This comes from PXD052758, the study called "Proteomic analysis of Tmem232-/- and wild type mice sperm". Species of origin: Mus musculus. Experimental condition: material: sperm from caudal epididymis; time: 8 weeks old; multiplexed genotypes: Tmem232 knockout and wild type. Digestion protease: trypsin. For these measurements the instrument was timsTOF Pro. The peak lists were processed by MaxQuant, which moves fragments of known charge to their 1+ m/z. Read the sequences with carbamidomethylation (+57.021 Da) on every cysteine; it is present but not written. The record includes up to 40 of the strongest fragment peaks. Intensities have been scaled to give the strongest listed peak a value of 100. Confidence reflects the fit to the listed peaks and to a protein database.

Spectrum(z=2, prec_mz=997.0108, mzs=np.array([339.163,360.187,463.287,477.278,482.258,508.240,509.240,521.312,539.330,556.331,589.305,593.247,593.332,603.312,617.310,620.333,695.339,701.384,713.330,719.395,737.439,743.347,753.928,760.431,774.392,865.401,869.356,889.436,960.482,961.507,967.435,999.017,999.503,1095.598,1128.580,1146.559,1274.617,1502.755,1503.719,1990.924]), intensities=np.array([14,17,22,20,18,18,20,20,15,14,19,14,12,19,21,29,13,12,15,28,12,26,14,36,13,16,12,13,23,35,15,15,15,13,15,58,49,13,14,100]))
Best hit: YTLIEVQGEAESQEAVVK
Match probability: 90%
Other candidates: none
Modifications: none; Calculated monoisotopic mass: 1992.0052 Da; Mass error: +1.0 ppm; Matched intensity: 34%; Cleavages seen: 6 of 17; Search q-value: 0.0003; From protein: Protein mono-ADP-ribosyltransferase PARP3 (Parp3, Q3ULW8); Residues: 147-164; Stretches of unproven order: Y1-I4, G8-E9, A10-E11, S12-K18
Annotation: 360.187 b3-H2O, 620.333 b5, 701.384 b6-H2O, 719.395 b6, 743.347 y14-NH3 2+, 760.431 y7, 960.482 y9, 1146.559 y11, 1274.617 y12, 1502.755 y14